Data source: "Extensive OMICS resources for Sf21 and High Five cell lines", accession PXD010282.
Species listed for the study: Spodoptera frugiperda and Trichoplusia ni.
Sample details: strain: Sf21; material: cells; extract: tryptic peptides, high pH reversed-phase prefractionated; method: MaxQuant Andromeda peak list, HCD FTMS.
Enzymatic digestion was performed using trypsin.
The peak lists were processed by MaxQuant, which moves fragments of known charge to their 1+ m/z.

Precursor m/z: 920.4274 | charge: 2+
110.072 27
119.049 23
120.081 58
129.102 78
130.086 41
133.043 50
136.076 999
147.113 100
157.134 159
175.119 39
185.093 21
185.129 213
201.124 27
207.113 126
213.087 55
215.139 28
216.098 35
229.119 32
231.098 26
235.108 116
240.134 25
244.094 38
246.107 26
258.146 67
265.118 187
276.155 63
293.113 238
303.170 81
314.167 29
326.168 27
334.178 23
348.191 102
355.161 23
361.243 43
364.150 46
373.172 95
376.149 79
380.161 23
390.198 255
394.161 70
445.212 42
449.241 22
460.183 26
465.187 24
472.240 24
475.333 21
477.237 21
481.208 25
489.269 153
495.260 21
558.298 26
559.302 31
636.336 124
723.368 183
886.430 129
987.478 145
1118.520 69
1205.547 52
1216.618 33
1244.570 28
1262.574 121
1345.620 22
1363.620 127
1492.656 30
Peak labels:
147.113,y1
276.155,y2
390.198,y3
489.269,y4
636.336,y5
723.368,y6
886.430,y7
987.478,y8
1118.520,y9
1205.547,y10
1262.574,y11
1363.620,y12
1492.656,y13
185.129,b2
348.191,b3
477.237,b4
129.102,y1-H2O
130.086,y1-NH3
258.146,y2-H2O
373.172,y3-NH3
472.240,y4-NH3
1244.570,y11-H2O
1345.620,y12-H2O
157.134,a2
449.241,a4
207.113,internal-AY-CO
213.087,internal-ET-H2O
216.098,internal-NE-CO
231.098,internal-ET
235.108,internal-AY
244.094,internal-NE
246.107,internal-TGS
265.118,internal-TY
293.113,internal-YE
334.178,internal-SFV
364.150,internal-AYE
376.149,internal-YET-H2O
394.161,internal-YET
120.081,immonium F
136.076,immonium Y
First choice: LAYETGSMTYSFVNEK (99%)
Modifications: none
Formula: C82H122N18O28S
Share of listed intensity explained: 86%
Cleavages seen: 14 of 15
Observed mass: 1838.840 Da